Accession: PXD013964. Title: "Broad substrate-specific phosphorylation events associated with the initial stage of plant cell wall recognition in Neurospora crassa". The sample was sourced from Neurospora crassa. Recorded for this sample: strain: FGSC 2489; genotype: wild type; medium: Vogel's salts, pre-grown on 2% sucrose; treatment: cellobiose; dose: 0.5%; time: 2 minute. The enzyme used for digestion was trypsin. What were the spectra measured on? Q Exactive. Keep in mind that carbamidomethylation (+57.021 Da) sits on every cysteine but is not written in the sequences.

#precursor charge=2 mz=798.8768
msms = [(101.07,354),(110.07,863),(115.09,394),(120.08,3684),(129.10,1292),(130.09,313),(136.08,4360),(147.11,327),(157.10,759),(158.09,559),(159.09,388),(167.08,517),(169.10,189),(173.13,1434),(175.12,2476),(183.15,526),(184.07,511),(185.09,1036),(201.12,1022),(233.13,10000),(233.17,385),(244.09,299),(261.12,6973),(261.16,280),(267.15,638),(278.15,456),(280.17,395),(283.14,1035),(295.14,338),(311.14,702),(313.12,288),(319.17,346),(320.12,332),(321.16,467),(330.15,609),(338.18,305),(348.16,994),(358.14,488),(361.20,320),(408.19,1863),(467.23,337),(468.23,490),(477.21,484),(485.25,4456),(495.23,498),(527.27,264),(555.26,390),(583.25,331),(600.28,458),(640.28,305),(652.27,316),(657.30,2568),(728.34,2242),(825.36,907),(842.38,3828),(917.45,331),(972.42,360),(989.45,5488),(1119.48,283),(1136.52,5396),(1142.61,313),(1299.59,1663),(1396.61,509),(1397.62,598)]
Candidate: ISPYFFNAGDFYR
Reliability: almost certain
Other contenders: n/a
Elemental formula: C78H101N17O20; Calculated mass: 1595.7409 Da; Error: -1.1 ppm; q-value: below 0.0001; Protein match: Orotate phosphoribosyltransferase (ura-5, Q7RVF7); Precursor neutral mass: 1595.739 Da; Residues whose order the peaks leave open: I1-S2
Peak identities: 120.08: imm F, 136.08: imm Y, 157.10: internal SP-CO, 158.09: y1-NH3, 167.08: internal SP-H2O, 173.13: a2, 175.12: y1, 185.09: internal SP, 201.12: b2, 233.13: internal PY-CO, 244.09: internal AGD, 261.12: internal PY, 267.15: internal FF-CO, 280.17: b3-H2O, 283.14: internal YF-CO, 295.14: internal FF, 311.14: internal YF, 320.12: internal GDF, 321.16: y2-NH3, 330.15: internal SPY-H2O, 338.18: y2, 348.16: internal SPY, 358.14: internal NAGD, 408.19: internal PYF, 468.23: y3-NH3, 485.25: y3, 495.23: y8^2+, 555.26: internal PYFF, 583.25: y4-NH3, 600.28: y4, 640.28: y5-NH3, 657.30: y5, 728.34: y6, 825.36: y7-NH3, 842.38: y7, 972.42: y8-NH3, 989.45: y8, 1119.48: y9-NH3, 1136.52: y9, 1299.59: y10